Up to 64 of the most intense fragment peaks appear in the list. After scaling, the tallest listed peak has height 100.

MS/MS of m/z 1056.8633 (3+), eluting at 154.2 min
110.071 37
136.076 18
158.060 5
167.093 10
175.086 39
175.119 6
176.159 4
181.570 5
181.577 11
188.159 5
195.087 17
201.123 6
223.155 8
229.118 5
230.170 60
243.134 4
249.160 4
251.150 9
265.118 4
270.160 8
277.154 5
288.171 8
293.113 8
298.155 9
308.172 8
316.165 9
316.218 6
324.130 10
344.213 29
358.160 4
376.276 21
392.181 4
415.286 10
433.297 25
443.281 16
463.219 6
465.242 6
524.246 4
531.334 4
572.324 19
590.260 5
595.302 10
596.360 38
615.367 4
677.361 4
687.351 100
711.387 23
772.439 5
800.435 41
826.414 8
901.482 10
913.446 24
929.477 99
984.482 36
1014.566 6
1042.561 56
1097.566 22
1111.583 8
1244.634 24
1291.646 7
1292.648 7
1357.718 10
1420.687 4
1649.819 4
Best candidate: (tmt)-NVEDIELW(ox)LYEVEGHLASDDYGK(tmt)
Probability correct: 0.90
Formula: C137[13C]8H216N30[15N]2O47 | Monoisotopic mass: 3167.5705 Da | Precursor error: -0.8 ppm | Matched intensity: 86% | Bonds covered: 20 of 22 | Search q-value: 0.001 | Taxon: Mus musculus
Peak labels: 687.351 [b4] | 929.477 [b6] | 230.170 [cleaved tag] | 1042.561 [b7] | 800.435 [b5] | 596.360 [y3] | 110.071 [immonium H] | 984.482 [y7] | 344.213 [b1] | 433.297 [y2] | 1244.634 [b8] | 913.446 [y6] | 711.387 [y4] | 1097.566 [y8] | 376.276 [y1] | 572.324 [b3] | 136.076 [immonium Y] | 195.087 [internal GH] | 443.281 [b2] | 167.093 [internal GH-CO] | 1357.718 [b9] | 901.482 [a6] | 324.130 [internal EGH] | 415.286 [a2] | 316.165 [internal LW(ox)] | 251.150 [internal HL] | 223.155 [internal HL-CO] | 308.172 [internal GHL] | 288.171 [internal LW(ox)-CO] | 826.414 [y5] | 293.113 [internal YE] | 1292.648 [y10+i] | 1291.646 [y10] | 1014.566 [a7] | 201.123 [internal VE-CO] | 316.218 [a1] | 229.118 [internal VE] | 772.439 [a5] | 277.154 [internal LY] | 249.160 [internal LY-CO] | 1649.819 [b11] | 392.181 [internal YEV] | 358.160 [internal EDI] | 243.134 [internal IE] | 1420.687 [y11] | 265.118 [internal YE-CO]

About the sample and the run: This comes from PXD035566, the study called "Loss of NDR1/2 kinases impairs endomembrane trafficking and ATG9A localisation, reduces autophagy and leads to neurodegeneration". The specimen is from Mus musculus. Conditions of this sample: strain: C57BL/6J background; material: hippocampus; time: postnatal day 20; extract: total proteome (phospho-enrichment flow-through), high-pH reversed-phase fraction; tmt mix: 5 control and 5 Ndr1/2 double knockout hippocampi; fraction: high-pH fraction 4. Digestion: trypsin. Spectra were acquired by HCD fragmentation; the instrument was Orbitrap Eclipse.